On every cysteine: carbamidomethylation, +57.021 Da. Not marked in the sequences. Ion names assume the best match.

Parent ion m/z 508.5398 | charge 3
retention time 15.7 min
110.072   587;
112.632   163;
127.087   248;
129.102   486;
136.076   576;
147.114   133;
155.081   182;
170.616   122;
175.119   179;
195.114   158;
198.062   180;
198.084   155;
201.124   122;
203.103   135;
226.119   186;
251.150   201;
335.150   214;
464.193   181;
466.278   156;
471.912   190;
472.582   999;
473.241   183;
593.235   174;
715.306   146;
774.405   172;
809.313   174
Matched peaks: 175.119: y1 +R; 335.150: y2 +C; 464.193: y3 +E; 593.235: y4 +E; 809.313: y6 +SE; 251.150: b2 +IH; 715.306: b6; 110.072: imm H; 136.076: imm Y
Candidates, best first:
1. IHEDGYSEEECR (almost certain)
Modified residues: only the fixed ones
Elemental formula: C61H90N18O26S
Precursor error: -1.2 ppm
Backbone bonds with an ion: 6 of 11
Organism: Homo sapiens
Precursor neutral mass: 1522.598 Da
Termini: one end was not made by the enzyme

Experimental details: In terms of species, the sample is from Homo sapiens. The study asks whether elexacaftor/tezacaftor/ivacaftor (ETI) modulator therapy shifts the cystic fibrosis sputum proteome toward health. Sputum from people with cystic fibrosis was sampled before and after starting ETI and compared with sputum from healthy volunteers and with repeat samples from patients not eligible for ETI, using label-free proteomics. Experimental condition: material: sputum. Peptides were generated by digestion with trypsin. Spectra were acquired on Q Exactive HF.